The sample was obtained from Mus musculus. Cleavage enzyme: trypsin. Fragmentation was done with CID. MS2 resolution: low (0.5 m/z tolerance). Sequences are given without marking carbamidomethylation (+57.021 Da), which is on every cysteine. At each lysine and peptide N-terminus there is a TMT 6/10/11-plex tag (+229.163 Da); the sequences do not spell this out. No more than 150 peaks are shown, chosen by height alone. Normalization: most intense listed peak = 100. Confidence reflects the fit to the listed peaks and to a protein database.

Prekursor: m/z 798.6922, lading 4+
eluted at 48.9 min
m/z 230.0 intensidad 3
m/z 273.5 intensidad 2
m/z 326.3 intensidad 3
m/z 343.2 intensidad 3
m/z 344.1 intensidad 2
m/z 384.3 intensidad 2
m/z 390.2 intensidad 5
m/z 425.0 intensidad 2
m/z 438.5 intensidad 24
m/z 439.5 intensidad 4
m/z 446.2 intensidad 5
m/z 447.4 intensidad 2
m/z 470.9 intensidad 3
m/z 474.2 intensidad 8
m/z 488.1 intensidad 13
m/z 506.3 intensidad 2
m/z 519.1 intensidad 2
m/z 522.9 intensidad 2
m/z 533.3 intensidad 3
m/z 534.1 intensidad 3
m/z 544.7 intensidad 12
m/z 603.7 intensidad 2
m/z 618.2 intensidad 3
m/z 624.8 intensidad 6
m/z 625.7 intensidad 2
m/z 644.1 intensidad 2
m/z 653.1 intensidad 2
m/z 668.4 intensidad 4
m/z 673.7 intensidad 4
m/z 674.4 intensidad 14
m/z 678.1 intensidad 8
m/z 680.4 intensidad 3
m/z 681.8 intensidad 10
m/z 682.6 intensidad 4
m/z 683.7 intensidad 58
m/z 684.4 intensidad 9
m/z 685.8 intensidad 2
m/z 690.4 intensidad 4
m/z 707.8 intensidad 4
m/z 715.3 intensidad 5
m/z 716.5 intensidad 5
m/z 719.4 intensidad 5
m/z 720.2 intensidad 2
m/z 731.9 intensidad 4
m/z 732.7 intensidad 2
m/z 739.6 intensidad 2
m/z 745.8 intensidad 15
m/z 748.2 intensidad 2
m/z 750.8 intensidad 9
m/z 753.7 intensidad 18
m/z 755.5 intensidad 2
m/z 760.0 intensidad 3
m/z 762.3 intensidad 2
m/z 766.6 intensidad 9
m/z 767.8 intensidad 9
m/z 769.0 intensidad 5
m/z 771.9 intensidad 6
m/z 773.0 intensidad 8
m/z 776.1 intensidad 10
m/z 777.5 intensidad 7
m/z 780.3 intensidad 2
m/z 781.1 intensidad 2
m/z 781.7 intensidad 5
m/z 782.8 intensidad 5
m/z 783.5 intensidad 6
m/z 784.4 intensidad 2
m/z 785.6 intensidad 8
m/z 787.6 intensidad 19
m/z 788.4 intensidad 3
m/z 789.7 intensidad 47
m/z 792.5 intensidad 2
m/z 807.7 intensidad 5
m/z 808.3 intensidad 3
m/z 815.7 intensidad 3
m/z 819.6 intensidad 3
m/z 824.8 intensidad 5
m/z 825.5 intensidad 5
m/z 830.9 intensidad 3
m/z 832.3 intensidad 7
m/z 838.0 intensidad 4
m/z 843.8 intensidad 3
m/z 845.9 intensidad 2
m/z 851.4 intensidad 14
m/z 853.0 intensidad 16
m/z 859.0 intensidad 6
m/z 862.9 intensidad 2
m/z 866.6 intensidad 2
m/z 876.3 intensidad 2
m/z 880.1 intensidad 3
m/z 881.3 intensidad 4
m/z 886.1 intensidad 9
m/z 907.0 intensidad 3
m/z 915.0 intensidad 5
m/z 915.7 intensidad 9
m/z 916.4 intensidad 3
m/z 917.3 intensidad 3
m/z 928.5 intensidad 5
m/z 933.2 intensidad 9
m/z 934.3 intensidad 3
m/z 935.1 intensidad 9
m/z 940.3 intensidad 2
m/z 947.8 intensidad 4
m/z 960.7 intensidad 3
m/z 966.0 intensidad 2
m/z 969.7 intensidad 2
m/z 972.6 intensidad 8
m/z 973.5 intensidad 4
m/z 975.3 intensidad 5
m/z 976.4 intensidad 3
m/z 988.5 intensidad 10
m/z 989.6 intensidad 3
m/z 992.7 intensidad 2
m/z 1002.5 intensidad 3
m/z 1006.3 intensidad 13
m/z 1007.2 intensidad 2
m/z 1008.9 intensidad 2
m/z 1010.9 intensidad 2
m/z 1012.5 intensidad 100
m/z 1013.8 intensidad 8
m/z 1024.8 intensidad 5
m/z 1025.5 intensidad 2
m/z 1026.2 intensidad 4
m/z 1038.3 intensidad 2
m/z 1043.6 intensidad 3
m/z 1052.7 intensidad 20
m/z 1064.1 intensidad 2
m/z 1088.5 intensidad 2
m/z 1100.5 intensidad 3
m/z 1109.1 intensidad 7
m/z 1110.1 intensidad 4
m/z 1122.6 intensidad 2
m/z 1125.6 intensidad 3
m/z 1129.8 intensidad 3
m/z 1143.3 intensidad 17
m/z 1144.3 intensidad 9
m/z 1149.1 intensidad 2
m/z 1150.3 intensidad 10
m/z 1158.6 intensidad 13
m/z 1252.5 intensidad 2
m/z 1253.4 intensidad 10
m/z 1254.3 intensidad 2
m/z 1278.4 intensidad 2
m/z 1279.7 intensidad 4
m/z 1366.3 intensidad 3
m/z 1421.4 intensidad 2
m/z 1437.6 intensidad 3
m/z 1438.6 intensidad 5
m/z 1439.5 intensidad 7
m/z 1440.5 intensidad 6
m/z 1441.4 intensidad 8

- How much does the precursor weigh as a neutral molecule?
  With 1.00728 as the proton mass, (m/z − 1.00728) × 4 = 3190.740 Da.

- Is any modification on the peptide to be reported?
  No, none to report.

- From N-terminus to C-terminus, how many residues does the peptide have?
  21 amino acid residues.

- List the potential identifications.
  {"KCEVLCNQSNKPITLTVEQSR": "near certain"}

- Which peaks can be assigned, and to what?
  y3 390.2, y11(2+) 750.8, y13(2+) 851.4, y14(2+) 915.7, y16(2+) 1052.7, y18(2+) 1158.6, y18(3+) 773.0, b5(2+) 544.7, b7(2+) 681.8, b8(2+) 745.8, b9(2+) 789.7, b11(3+) 683.7, b14(3+) 787.6, b18(3+) 935.1